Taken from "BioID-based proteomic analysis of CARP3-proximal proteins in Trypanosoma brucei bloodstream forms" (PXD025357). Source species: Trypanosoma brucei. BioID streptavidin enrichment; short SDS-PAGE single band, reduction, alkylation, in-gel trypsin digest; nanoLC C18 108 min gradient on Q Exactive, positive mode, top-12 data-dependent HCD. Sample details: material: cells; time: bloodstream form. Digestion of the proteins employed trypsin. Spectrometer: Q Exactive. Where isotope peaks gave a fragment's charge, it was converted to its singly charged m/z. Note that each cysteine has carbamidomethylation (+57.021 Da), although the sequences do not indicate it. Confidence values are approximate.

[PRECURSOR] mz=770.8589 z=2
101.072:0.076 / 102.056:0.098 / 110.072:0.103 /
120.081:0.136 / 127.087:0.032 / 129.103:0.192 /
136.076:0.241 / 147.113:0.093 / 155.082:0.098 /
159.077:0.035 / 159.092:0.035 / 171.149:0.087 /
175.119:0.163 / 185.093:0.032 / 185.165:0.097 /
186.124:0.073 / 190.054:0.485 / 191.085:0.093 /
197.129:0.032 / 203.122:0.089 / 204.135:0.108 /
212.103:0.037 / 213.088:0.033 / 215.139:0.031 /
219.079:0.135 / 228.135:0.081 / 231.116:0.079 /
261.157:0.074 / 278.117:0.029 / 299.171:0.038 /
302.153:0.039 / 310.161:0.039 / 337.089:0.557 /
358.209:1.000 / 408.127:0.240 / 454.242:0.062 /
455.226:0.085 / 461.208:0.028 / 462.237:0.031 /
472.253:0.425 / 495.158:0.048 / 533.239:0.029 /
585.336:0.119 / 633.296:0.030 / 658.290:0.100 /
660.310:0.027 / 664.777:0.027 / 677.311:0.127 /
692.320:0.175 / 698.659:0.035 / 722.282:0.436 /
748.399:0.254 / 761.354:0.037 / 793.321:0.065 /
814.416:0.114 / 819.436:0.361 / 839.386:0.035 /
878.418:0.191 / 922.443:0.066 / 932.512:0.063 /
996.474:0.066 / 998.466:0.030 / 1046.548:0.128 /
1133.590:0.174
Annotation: 147.113 = y1, 204.135 = y2, 261.157 = y3, 358.209 = y4, 472.253 = y5, 585.336 = y6, 748.399 = y7, 819.436 = y8, 932.512 = y9, 1133.590 = y11, 190.054 = b1, 337.089 = b2, 408.127 = b3, 495.158 = b4, 722.282 = b6, 793.321 = b7, 129.103 = y1-H2O, 186.124 = y2-H2O, 455.226 = y5-NH3, 658.290 = b6-CH4SO, 127.087 = int PG-CO, 155.082 = int PG, 159.077 = int AS, 191.085 = int M[Oxidation]A-CO, 212.103 = int NP, 219.079 = int M[Oxidation]A, 228.135 = int NL, 299.171 = int NLA, 462.237 = int NLAY, 136.076 = Y immonium
Top candidate: [Acetyl]-M[Oxidation]M[Oxidation]ASNLAYINPGGK (prob. 0.99)
Formula: C65H105N17O22S2; Monoisotopic mass: 1539.7062 Da; Share of listed intensity explained: 71%; Bonds covered: 13 of 13; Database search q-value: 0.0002; Neutral mass: 1539.703 Da